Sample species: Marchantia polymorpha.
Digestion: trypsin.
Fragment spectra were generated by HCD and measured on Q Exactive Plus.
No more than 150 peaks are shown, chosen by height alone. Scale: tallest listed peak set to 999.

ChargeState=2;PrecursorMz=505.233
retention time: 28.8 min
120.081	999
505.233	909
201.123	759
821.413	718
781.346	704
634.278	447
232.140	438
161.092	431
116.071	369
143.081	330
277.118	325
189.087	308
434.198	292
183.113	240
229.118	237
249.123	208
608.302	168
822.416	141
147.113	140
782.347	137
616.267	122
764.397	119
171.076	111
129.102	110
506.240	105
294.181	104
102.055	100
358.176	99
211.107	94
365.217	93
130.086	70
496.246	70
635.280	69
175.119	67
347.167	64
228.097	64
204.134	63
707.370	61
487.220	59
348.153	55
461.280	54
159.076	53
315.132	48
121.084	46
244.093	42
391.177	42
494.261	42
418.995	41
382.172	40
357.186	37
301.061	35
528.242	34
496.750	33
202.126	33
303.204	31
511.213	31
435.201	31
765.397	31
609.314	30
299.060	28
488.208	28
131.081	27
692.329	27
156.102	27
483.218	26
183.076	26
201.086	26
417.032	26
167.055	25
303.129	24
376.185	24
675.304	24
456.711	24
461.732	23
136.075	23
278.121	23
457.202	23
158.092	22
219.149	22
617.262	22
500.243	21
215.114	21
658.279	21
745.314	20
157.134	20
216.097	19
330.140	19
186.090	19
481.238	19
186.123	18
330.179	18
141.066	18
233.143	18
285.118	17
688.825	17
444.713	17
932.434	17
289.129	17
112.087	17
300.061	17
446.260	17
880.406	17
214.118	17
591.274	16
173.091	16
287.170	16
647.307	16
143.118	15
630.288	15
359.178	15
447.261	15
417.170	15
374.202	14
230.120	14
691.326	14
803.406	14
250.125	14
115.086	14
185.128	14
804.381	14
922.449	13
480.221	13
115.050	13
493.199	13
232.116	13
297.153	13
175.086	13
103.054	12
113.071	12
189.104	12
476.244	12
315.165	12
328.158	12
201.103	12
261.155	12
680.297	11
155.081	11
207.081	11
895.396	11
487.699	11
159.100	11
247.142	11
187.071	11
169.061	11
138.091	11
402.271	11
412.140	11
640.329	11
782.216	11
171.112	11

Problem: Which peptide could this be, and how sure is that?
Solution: EVFEASN(deam)GR (very high, 99%)

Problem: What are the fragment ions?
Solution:
y(1) 175.119
y(2) 232.140
y(3) 347.167
y(4) 434.198
y(6) 634.278
y(7) 781.346
y(7)^2 391.177
y(8) 880.406
b(2) 229.118
b(3) 376.185
y(1)-17 158.092
y(2)-17 215.114
y(3)-17 330.140
y(4)-17 417.170
y(5)-17 488.208
y(6)-18 616.267
y(7)-18^2 382.172
b(2)-18 211.107
b(3)-18 358.176
b(4)-18 487.220
a(1) 102.055
a(2) 201.123
parent^2 505.233
AS-28 internal 131.081
AS-18 internal 141.066
AS internal 159.076
EA-28 internal 173.091
EA-18 internal 183.076
EA internal 201.086
VF-28 internal 219.149
VF internal 247.142
FE-28 internal 249.123
FE internal 277.118
FEA internal 348.153
Imm-R-17 112.087
Imm-F 120.081
Imm-F iso1 121.084
a(2) iso1 202.126
b(2) iso1 230.120
y(2) iso1 233.143
FE-28 internal iso1 250.125
FE internal iso1 278.121
b(3)-18 iso1 359.178
y(4) iso1 435.201
y(6) iso1 635.280
y(7) iso1 782.347

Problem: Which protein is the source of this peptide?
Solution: D-3-phosphoglycerate dehydrogenase (AXG93_1333s1150, A0A176WQX5), residues 144 to 152.

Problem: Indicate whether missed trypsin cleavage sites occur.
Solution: Missed sites: 0.

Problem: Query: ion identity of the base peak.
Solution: m/z 120.081 corresponds to Imm-F, i.e. the immonium ion of phenylalanine.